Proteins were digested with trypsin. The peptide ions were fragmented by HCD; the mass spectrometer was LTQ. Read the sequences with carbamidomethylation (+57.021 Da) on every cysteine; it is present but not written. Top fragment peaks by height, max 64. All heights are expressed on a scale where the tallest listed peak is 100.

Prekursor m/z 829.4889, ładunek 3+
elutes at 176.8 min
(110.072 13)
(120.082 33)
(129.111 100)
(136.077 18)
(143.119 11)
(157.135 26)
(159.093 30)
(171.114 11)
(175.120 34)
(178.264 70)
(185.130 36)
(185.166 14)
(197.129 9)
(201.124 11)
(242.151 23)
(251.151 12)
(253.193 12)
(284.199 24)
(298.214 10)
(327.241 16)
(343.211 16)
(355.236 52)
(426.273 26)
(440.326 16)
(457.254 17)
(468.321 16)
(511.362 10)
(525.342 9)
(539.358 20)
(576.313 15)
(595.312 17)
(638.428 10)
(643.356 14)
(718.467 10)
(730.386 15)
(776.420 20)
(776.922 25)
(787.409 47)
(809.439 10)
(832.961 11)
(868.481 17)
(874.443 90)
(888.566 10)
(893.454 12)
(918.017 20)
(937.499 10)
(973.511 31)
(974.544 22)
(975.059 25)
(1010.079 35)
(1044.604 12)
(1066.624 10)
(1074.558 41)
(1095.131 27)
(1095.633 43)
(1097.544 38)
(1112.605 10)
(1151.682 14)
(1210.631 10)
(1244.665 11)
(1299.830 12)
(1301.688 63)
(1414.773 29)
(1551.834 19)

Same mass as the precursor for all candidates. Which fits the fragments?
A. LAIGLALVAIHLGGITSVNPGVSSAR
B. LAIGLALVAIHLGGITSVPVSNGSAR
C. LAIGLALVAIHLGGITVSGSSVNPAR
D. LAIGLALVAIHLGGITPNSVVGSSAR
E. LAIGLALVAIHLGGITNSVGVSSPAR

C (LAIGLALVAIHLGGITVSGSSVNPAR). b and y ions that find a matching peak: 24 for A, 23 for B, 27 for C, 23 for D and 23 for E.

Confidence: very high, 99%
Annotation: 110.072 (H immonium), 143.119 (int(IG-CO)), 157.135 (a2), 171.114 (int(IG)), 175.120 (y1), 185.130 (b2), 201.124 (int(TV)), 242.151 (int(AIG)), 251.151 (int(IH)), 284.199 (int(IGL)), 298.214 (b3), 327.241 (a4), 343.211 (y3), 355.236 (b4), 440.326 (a5), 457.254 (y4), 468.321 (b5), 511.362 (a6), 539.358 (b6), 643.356 (y6), 730.386 (y7), 776.420 (y16^2+), 776.922 (y16^2+ iso1), 787.409 (y8), 832.961 (y17^2+), 868.481 (y18^2+), 874.443 (y9), 918.017 (y19^2+), 973.511 (y10), 1010.079 (y21^2+), 1066.624 (y22^2+), 1074.558 (y11), 1095.131 (y23^2+), 1095.633 (y23^2+ iso1), 1151.682 (y24^2+), 1244.665 (y13), 1299.830 (b14), 1301.688 (y14), 1414.773 (y15), 1551.834 (y16)